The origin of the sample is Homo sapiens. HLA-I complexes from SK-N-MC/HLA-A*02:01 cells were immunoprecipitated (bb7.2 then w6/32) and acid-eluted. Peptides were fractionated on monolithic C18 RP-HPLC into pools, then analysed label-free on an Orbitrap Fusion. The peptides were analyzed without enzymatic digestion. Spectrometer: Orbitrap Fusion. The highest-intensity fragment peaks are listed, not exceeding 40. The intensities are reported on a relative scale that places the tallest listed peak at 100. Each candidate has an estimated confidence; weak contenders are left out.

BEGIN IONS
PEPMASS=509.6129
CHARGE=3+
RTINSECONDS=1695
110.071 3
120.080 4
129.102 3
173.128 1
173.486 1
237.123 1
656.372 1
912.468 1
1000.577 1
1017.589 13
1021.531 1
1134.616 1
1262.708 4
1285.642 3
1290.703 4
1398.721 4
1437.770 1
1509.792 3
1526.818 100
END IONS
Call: KLNQVARQQSHFA
How sure: 0.90
Other possibilities: none in contention
PTMs: none
Calculated mass: 1525.8114 Da
Mass error: +3.6 ppm
Share of listed intensity explained: 82%
Backbone bonds with an ion: 4 of 12
Measured neutral mass: 1525.817 Da
Order not fixed by the main ion series: N3-H11
Fragment annotation:
ion	m/z
imm. H	110.071
imm. F	120.080
y2	237.123
a11	1262.708
y11	1285.642
b11	1290.703
y12	1398.721
b12	1437.770
precursor	1526.818